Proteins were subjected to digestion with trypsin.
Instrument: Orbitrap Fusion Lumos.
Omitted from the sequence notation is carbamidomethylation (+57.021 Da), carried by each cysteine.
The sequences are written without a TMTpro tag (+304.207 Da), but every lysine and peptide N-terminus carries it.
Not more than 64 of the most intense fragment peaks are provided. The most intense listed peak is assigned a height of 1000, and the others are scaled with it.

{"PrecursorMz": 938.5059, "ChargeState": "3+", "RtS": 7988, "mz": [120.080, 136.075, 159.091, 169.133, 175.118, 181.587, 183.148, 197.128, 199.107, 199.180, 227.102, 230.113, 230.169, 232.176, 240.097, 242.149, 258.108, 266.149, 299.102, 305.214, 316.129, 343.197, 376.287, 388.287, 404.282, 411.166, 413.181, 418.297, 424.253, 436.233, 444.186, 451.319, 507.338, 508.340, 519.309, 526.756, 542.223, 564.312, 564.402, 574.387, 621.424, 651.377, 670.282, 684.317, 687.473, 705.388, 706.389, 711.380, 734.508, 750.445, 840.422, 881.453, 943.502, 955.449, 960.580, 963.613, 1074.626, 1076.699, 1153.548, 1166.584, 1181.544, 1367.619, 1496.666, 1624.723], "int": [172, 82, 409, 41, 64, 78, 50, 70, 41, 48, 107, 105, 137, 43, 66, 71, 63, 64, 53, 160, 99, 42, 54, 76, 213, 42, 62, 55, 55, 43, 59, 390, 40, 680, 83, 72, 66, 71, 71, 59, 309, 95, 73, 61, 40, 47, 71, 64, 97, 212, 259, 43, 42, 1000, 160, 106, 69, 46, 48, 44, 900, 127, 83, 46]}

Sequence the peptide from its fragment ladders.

The precursor's neutral mass is 2812.496 Da, given m/z 938.5059 and charge 3+.

y series | from C-terminus | start H2O + H+ (19.018):
y1 451.319: +432.301 = K(+304.21)
y2 508.340: +57.021 = G
y3 621.424: +113.084 = L/I
y4 734.508: +113.084 = L/I
y6 963.613: +229.105 = a mass that would fit Q + T
y7 1076.699: +113.086 = L/I
Beyond the last y ion, up to the whole peptide (MH+): 1736.80 = a stretch of undetermined residues

b series | from N-terminus | start H+ (1.007):
b1 404.282: +403.275 = V with the terminal +304.21
b2 564.312: +160.030 = C(+57.02)
b3 711.380: +147.068 = F
b4 840.422: +129.042 = E
b5 955.449: +115.027 = D
b7 1181.544: +226.095 = a mass that would fit E + P
b8 1367.619: +186.075 = W
b9 1496.666: +129.047 = E
b10 1624.723: +128.057 = Q

Between the cleavages of b 1624.723 and y 1076.699, by the precursor mass: 113.09 = L/I

Together the steps give VCFED[226.095 Da]WEQLL[229.105 Da]LLGK, with each open stretch written as its mass. Any L could be I.

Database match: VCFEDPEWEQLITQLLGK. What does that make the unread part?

PE weighs 226.095, for the gap of 226.095.
TQ weighs 229.106, for the gap of 229.105.
Whole peptide: calculated 2812.497 Da, measured 2812.496.

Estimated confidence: 0.99
Peak labels: imm(F) (120.080); imm(W) (159.091); int PE-CO (199.107); int PE (227.102); int TQ (230.113); int EQ-H2O (240.097); int QL (242.149); int EQ (258.108); intact tag (305.214); int EW (316.129); int ITQ (343.197); a1 (376.287); b1 (404.282); int PEW (413.181); int WEQ (444.186); y1 (451.319); y2 (508.340); int PEWE (542.223); b2 (564.312); y3 (621.424); int PEWEQ (670.282); b3 (711.380); y4 (734.508); b4 (840.422); b5 (955.449); y6 (963.613); y7 (1076.699); a7 (1153.548); b7 (1181.544); b8 (1367.619); b9 (1496.666); b10 (1624.723)